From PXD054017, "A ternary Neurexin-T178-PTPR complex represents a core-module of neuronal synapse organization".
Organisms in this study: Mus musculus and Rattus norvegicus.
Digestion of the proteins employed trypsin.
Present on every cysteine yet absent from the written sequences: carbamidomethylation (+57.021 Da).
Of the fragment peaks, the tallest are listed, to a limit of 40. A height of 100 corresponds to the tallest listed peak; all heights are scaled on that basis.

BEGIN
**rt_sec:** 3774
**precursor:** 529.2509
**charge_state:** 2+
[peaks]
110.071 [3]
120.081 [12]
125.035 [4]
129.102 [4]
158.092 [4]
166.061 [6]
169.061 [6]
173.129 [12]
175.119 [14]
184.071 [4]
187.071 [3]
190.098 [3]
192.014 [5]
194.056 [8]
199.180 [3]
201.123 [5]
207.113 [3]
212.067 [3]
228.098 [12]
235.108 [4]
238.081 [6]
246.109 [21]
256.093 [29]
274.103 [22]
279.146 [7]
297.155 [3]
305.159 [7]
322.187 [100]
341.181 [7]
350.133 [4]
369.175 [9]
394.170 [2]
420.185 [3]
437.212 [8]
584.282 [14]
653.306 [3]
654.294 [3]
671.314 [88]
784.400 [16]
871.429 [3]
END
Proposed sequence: [Formyl]-TGSISFDFR
Confidence: probable, 90%
Modified residues: formylation on the N-terminus; Chemical formula: C47H68N12O16; Calculated mass: 1056.4876 Da; Explained intensity: 83%; Measured neutral mass: 1056.487 Da; Residues whose order the peaks leave open: T1-G2
Annotation:
120.081  imm(F)
158.092  y1-NH3
169.061  b2-H2O
173.129  SI-CO internal
175.119  y1
187.071  b2
201.123  SI internal
207.113  SF-CO internal
235.108  SF internal
246.109  a3
256.093  b3-H2O
274.103  b3
305.159  y2-NH3
322.187  y2
350.133  SFD internal
369.175  b4-H2O
420.185  y3-NH3
437.212  y3
584.282  y4
653.306  y5-H2O
654.294  y5-NH3
671.314  y5
784.400  y6
871.429  y7